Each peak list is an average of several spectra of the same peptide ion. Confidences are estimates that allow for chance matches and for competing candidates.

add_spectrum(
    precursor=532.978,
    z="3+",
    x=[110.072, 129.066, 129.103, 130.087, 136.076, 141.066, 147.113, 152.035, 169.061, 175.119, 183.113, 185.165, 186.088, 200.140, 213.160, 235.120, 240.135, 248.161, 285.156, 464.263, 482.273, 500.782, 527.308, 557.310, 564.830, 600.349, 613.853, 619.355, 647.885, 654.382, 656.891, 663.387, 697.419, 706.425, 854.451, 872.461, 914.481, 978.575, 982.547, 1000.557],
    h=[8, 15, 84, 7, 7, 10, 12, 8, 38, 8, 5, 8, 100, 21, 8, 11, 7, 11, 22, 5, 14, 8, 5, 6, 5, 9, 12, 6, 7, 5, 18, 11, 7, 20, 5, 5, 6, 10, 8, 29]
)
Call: GQVLAKPGTIKPHTK + a sodium ion in place of a proton (+21.982 Da) (site open)
How sure: high
Identified fragments: 110.07 = imm. H, 169.06 = b2-NH3, 185.17 = internal-VL-CO, 186.09 = b2, 200.14 = internal-AK, 213.16 = internal-VL, 235.12 = internal-PH, 285.16 = b3, 464.26 = internal-KPHT, 500.78 = y9++, 527.31 = precursor-NH3+++, 564.83 = y10++, 600.35 = y11++, 647.89 = y12-H2O++, 656.89 = y12++, 697.42 = y13-H2O++, 706.43 = y13++, 982.55 = y9-H2O, 1000.56 = y9

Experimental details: The sample derives from Escherichia coli. Fragmentation by HCD.